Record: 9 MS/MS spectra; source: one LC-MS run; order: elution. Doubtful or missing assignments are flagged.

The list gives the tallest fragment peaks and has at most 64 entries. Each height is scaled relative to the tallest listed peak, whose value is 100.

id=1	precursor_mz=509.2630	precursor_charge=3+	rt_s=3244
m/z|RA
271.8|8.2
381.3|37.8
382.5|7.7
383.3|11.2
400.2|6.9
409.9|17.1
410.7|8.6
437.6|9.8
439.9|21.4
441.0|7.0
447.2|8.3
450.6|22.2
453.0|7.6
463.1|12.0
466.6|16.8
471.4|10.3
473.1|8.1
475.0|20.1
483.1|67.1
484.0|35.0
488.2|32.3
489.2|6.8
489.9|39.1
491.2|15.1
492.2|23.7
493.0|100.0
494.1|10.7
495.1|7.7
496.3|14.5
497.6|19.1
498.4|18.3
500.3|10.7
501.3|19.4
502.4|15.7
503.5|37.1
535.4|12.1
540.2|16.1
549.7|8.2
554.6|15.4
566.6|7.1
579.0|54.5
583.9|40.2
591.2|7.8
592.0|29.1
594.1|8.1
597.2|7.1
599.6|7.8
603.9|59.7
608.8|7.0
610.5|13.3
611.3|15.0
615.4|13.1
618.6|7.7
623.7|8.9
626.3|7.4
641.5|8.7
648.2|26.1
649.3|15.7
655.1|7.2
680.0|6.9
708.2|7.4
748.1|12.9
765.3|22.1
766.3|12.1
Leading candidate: [Carbamidomethyl]-RSFSILGNFQDGK, 0.35; or other, 0.65
Assigned peaks: {"b6^2+": 381.3, "p-18^3+": 503.5, "y7": 765.3, "y8^2+": 439.9, "b7^2+": 409.9, "b9^2+ or y10^2+": 540.2, "y9^2+": 496.3, "y7 M+1": 766.3, "y7^2+": 383.3, "y4": 447.2, "y5": 594.1, "y6": 708.2}

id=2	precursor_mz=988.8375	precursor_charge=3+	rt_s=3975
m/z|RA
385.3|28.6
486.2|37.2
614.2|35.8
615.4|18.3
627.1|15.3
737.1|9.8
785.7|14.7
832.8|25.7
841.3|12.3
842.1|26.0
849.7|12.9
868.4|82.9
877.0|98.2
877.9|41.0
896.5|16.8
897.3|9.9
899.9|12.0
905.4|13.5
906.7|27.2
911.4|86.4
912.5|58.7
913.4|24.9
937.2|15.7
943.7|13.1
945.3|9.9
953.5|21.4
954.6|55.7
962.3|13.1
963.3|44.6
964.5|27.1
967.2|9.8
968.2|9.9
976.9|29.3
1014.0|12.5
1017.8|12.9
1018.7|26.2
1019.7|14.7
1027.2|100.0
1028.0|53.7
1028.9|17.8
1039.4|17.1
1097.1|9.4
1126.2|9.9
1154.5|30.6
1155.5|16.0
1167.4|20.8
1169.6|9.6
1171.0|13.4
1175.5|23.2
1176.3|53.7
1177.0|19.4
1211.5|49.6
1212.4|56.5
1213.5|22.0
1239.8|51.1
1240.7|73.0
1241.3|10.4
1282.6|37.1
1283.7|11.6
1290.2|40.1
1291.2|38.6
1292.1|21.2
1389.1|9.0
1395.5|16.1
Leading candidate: FGGEHVPNSPFQVTALAGDQPTVQTPLR as its M+1 isotope, 0.90
Modified residues: none | Formula: C132H203N37O41 | Stretches of unproven order: F1-V6, P7-L16, P21-T22, P26-R28
Assigned peaks: {"b20^2+": 1027.2, "b17^2+": 877.0, "y8": 911.4, "y8 M+1": 912.5, "b24^2+": 1239.8, "y11": 1211.5, "b19^2+": 963.3, "b25^2+": 1290.2, "y4": 486.2, "y12": 1282.6, "y5": 614.2, "y10": 1154.5, "y3": 385.3, "b23^2+": 1175.5, "y5 M+1": 615.4, "y9": 1039.4, "b18-18^2+": 896.5, "y13 or b27^2+": 1395.5, "y10 M+1": 1155.5, "b6": 627.1, "b18^2+": 905.4, "b16^2+": 841.3, "y12 M+1": 1283.7, "b22^2+": 1126.2}

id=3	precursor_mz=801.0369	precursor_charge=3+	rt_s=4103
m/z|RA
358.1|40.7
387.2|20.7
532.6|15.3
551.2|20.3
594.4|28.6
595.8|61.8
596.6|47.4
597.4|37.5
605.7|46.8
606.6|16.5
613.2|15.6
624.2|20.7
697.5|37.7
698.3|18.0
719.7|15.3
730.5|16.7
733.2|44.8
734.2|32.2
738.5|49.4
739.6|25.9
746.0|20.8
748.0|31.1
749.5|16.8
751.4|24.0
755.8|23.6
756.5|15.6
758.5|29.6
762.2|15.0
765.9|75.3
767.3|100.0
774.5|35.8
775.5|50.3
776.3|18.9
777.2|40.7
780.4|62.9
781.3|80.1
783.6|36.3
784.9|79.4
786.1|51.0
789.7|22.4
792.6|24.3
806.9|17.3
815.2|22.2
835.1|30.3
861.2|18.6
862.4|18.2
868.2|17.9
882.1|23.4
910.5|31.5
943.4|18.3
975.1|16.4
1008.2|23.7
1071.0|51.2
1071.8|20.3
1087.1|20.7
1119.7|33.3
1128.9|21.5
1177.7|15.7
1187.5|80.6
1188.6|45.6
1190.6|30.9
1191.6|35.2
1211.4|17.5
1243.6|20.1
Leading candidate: [Carbamidomethyl]-KDLQDAENFFQFQGDADDLK, 0.30; or other, 0.70
Assigned peaks: {"y7": 733.2, "b11^2+": 697.5, "b13^2+": 835.1, "y8": 861.2}

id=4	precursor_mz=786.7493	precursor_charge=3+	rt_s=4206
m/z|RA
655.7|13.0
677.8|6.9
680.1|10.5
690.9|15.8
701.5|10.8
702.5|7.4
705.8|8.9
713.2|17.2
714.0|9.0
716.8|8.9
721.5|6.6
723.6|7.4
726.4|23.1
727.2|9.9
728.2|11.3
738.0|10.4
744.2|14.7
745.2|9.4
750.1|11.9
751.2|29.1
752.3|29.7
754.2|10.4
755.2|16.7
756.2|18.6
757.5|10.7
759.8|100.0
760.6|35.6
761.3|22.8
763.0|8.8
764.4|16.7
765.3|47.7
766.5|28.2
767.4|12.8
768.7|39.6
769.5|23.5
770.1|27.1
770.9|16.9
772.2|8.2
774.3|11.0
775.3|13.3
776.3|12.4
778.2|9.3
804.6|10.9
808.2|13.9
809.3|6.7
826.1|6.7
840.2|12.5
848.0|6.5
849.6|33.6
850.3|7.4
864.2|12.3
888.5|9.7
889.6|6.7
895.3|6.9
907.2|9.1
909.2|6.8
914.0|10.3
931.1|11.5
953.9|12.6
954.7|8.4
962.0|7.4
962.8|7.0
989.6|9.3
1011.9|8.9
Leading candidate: [Carbamidomethyl]-RLAPITSDPTEAAAVGAVEASFK, 0.30; or other, 0.70
Assigned peaks: {"y7": 751.2, "b14^2+": 726.4, "b13^2+": 690.9, "b17^2+": 840.2, "b16^2+": 804.6, "b20^2+": 989.6}

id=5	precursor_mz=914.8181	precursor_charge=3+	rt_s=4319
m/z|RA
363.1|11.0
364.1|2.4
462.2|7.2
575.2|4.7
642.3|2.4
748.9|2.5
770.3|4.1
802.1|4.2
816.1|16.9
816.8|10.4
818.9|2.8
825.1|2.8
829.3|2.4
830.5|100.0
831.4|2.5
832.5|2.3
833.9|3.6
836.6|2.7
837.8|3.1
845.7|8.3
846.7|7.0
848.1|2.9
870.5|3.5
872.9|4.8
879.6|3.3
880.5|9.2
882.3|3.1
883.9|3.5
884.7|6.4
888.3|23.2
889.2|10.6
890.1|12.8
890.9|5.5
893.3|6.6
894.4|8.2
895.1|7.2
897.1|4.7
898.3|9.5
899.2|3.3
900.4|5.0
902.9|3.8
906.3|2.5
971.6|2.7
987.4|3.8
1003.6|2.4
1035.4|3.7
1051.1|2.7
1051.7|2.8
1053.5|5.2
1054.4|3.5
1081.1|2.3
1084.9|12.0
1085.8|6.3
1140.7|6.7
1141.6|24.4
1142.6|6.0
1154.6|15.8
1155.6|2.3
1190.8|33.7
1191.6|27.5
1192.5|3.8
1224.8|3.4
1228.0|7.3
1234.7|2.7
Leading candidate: [Carbamidomethyl]-RITTIQGPEPGALQEYEQVLVSTR, 0.35; or other, 0.65
Assigned peaks: {"b21^2+": 1190.8, "b15-18^2+": 816.1, "b19^2+": 1084.9, "y3": 363.1, "b16-17^2+": 898.3, "y15^2+": 845.7, "y4": 462.2, "b9": 1053.5, "y5": 575.2, "b9 M+1": 1054.4, "b15^2+": 825.1, "y19^2+": 1051.1, "b5": 642.3, "y3 M+1": 364.1}

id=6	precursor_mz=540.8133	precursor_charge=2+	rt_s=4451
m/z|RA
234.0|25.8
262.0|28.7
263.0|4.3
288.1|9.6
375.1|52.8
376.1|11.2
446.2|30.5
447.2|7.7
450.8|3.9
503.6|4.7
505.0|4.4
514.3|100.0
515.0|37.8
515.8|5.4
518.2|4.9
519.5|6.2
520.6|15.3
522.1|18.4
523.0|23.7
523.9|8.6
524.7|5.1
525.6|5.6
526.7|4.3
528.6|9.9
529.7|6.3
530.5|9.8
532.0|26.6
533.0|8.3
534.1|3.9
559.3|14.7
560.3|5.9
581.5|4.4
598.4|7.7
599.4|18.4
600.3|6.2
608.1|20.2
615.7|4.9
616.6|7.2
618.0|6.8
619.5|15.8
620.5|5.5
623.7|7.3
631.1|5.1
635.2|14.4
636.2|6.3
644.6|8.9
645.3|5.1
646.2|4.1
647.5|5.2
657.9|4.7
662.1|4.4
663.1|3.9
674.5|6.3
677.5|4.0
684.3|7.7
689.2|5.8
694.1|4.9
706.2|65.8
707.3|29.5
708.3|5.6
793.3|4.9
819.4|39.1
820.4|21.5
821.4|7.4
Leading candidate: [Carbamidomethyl]-GFIFLASLR, 0.70; or other, 0.30
Assigned peaks: {"y6 or b6": 706.2, "y3 or b3": 375.1, "y7": 819.4, "y4": 446.2, "b2": 262.0, "p-18^2+": 532.0, "a2": 234.0, "y7 M+1": 820.4, "b4": 522.1, "y5": 559.3, "b5": 635.2, "y2": 288.1, "y4 M+1": 447.2, "b5 M+1": 636.2, "y5 M+1": 560.3, "b7": 793.3}

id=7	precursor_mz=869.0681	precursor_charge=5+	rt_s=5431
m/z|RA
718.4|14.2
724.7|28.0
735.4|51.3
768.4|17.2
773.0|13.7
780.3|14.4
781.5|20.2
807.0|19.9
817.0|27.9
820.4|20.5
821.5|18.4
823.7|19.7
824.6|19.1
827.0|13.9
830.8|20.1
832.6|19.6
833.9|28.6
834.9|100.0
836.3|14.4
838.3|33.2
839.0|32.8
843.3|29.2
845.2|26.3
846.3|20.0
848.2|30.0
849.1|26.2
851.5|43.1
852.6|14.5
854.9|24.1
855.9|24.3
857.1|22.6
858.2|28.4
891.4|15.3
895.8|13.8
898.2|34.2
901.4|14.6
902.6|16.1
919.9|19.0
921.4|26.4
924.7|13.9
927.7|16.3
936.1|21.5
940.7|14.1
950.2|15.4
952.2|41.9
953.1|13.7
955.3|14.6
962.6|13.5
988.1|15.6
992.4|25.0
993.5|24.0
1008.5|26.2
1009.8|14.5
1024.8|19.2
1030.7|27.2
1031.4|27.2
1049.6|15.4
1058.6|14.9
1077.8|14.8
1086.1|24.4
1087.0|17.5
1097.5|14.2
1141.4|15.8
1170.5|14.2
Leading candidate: unidentified

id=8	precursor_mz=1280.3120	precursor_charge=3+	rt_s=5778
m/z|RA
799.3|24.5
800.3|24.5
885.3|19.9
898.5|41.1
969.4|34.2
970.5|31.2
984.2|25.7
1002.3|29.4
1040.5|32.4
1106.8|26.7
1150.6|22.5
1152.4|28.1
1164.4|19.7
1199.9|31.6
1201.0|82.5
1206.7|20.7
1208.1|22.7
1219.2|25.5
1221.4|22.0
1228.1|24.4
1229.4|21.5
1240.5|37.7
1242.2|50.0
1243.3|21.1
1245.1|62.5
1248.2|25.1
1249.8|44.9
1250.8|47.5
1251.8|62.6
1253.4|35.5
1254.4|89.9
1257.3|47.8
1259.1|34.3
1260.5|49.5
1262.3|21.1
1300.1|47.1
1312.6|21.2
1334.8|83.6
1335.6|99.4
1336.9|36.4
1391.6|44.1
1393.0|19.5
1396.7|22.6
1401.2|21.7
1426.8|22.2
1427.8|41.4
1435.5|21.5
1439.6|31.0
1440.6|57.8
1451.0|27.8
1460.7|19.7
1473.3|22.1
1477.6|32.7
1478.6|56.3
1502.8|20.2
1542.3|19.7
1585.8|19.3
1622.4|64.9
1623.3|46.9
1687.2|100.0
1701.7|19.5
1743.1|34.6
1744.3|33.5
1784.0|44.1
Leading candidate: APGQLEC[Carbamidomethyl]ETAIAALNSC[Carbamidomethyl]LRDLDQ[Deamidated]ASLAAVSQQLAPR, 0.80; or APGQLEC[Carbamidomethyl]ETAIAALNSC[Carbamidomethyl]LRDLDQASLAAVSQQLAPR as its M+1 isotope, 0.10; or other, 0.10
Assigned peaks (best match): {"y31^2+": 1687.2, "y25^2+": 1335.6, "y30^2+": 1622.4, "y14": 1440.6, "b24^2+ or y24^2+": 1300.1, "y26^2+": 1391.6, "y17": 1784.0, "y8": 898.5, "y12": 1240.5, "y32^2+": 1743.1, "y9": 969.4, "y28^2+": 1477.6, "y10": 1040.5, "b22^2+": 1199.9, "b11-18": 1152.4, "y20^2+": 1106.8, "y7": 799.3, "y21^2+": 1150.6, "b27-18^2+": 1426.8, "b27^2+": 1435.5, "b13": 1312.6, "b8": 885.3, "y29^2+": 1542.3}

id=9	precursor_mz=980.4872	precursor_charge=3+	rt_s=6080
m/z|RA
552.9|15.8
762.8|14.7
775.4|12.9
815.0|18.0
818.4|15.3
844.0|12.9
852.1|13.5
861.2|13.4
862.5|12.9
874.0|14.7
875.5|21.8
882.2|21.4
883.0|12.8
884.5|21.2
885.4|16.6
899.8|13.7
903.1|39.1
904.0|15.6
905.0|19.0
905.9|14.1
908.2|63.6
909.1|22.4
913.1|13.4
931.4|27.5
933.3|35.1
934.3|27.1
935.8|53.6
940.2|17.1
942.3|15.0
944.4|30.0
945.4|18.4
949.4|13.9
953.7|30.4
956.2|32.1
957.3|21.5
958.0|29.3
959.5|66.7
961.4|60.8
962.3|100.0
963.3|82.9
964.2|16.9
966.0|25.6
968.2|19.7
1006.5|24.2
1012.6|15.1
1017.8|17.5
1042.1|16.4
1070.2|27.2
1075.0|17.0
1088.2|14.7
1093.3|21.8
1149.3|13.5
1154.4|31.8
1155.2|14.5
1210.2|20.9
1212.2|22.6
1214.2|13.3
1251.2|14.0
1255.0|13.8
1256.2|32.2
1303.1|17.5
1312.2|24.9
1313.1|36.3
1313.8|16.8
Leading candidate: SEVNSDC[Carbamidomethyl]LLDGLDALVYDLDFPALRK as its M+1 isotope, 0.45; or other, 0.55
Assigned peaks: {"y8": 959.5, "y24^3+": 908.2, "y17^2+": 961.4, "b17^2+": 933.3, "y20^2+": 1154.4, "y23^2+": 1312.2, "y18^2+": 1017.8, "y14^2+": 818.4}

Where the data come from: The enzyme used for digestion was trypsin. Ion dissociation was performed by CID. MS2 resolution: low (0.5 m/z tolerance).